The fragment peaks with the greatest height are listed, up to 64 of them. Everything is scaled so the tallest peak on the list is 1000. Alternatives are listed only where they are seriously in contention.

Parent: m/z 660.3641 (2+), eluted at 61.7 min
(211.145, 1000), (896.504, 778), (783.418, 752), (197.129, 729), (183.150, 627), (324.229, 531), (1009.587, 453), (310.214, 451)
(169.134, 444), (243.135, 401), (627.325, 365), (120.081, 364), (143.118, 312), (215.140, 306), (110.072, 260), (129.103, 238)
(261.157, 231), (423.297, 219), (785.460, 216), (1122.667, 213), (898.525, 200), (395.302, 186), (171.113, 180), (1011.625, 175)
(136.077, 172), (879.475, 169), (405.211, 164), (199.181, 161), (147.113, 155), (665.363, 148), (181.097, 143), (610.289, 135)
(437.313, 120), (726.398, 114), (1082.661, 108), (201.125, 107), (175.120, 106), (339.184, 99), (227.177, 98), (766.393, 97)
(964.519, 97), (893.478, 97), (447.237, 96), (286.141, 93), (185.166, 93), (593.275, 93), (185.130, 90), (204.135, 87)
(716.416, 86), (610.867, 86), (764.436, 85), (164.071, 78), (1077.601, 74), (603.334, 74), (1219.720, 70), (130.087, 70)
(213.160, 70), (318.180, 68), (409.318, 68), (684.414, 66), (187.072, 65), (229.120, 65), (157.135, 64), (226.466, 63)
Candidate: LELAEVFLSNGK
Estimated confidence: near certain, 99%
Other candidates: none
Mods: none
Molecular formula: C60H98N14O19
Calculated mass: 1318.7133 Da
Precursor mass error: +0.3 ppm
Bond coverage: 9 of 11
Neutral mass: 1318.714 Da
Order taken from the database: L1-E2, F7-L8
Peak assignments: 243.135 = b2, 120.081 = immonium F, 215.140 = a2, 129.103 = y1-H2O, 405.211 = y4, 147.113 = y1, 665.363 = y6, 964.519 = y9, 893.478 = y8, 447.237 = y8^2, 204.135 = y2, 764.436 = y7, 1077.601 = y10, 130.087 = y1-NH3, 318.180 = y3

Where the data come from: Proteins were cut into peptides with trypsin. Peptides were fragmented with HCD.